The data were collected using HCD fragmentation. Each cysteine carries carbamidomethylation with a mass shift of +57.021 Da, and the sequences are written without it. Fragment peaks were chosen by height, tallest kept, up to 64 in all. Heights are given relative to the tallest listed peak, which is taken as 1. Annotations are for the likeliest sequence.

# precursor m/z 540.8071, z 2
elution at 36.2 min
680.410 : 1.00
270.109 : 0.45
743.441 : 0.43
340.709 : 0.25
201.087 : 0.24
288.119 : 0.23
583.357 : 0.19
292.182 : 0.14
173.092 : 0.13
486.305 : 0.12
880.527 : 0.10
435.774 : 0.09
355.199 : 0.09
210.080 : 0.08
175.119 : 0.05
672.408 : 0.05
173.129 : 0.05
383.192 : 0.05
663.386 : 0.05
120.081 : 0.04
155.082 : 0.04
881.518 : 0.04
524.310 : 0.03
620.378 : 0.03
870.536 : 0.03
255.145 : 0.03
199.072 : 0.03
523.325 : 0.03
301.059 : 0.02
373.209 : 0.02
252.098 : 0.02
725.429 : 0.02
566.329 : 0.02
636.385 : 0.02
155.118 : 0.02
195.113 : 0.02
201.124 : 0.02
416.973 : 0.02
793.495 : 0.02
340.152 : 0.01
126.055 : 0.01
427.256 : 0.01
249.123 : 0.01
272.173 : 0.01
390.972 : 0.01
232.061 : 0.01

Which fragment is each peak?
[(680.410, "y6"), (270.109, "b3-H2O"), (340.709, "y6++"), (201.087, "b2"), (288.119, "b3"), (583.357, "y5"), (292.182, "y5++"), (173.092, "a2"), (486.305, "y4"), (880.527, "y8"), (175.119, "y1"), (173.129, "internal-SL-CO"), (383.192, "b4-H2O"), (663.386, "y6-NH3"), (566.329, "y5-NH3"), (195.113, "internal-PP"), (201.124, "internal-SL"), (793.495, "y7")]

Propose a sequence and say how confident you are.
* AESLPPPTLR (firm)